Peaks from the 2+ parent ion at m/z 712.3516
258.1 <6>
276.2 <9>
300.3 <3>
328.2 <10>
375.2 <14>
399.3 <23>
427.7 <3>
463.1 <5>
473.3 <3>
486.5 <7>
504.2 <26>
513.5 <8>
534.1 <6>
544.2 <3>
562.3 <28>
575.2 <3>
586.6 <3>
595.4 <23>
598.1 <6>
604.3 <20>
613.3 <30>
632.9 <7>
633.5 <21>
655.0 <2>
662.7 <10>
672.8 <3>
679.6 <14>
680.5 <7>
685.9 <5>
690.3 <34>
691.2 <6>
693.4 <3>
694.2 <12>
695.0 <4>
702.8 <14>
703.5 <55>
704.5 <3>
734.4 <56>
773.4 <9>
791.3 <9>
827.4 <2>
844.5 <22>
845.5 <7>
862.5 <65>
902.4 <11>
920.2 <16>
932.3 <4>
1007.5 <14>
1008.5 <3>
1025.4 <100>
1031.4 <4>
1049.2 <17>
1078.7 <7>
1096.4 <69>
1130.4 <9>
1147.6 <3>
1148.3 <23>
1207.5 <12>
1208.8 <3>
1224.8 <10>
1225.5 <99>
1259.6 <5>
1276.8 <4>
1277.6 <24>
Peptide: VVEAYQTEEVEK
Estimated confidence: near certain, 99%
Formula: C62H98N14O24; Calculated mass: 1422.6878 Da; Mass error: +0.6 ppm; Share of listed intensity explained: 72%; Cleavages seen: 11 of 11; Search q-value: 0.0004; Protein match: D-methionine-binding lipoprotein MetQ (metQ, A0A136WEB0); Residues: 265-276; Observed mass: 1422.689 Da
Matched peaks:
258.1 y(2)-H2O
276.2 y(2)
300.3 a(3)
328.2 b(3)
375.2 y(3)
399.3 b(4)
504.2 y(4)
544.2 b(5)-H2O
562.3 b(5)
604.3 y(10)-H2O++
613.3 y(10)++
662.7 y(11)++
690.3 b(6)
691.2 b(6) isotope
703.5 precursor-H2O++
734.4 y(6)
773.4 b(7)-H2O
791.3 b(7)
862.5 y(7)
902.4 b(8)-H2O
1007.5 y(8)-H2O
1025.4 y(8)
1031.4 b(9)-H2O
1096.4 y(9)
1207.5 y(10)-H2O
1225.5 y(10)
1259.6 b(11)-H2O
1277.6 b(11)

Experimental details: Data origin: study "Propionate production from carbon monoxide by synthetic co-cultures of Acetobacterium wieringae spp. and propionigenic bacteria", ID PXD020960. Organisms in this study: Acetobacterium wieringae and Anaerotignum neopropionicum DSM 3847. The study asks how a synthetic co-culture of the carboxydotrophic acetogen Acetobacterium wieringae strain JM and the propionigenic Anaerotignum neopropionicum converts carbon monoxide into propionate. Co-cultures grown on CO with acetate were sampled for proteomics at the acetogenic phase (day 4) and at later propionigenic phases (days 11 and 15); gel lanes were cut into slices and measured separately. Recorded for this sample: strain: Acetobacterium wieringae strain JM + Anaerotignum neopropionicum DSM 3847; material: cell pellet; treatment: carbon monoxide with 20 mM acetate; medium: basal medium with 1 mM formate, 0.1 g/L yeast extract, 20 mM acetate, CO/N2/CO2 (50:30:20) headspace; time: day 15; extract: SDS lysate, in-gel trypsin digest; fraction: gel slice 2. The digestion used trypsin. MS/MS on LTQ Orbitrap, fragmentation by CID. Fragment m/z values are accurate only to about 0.5.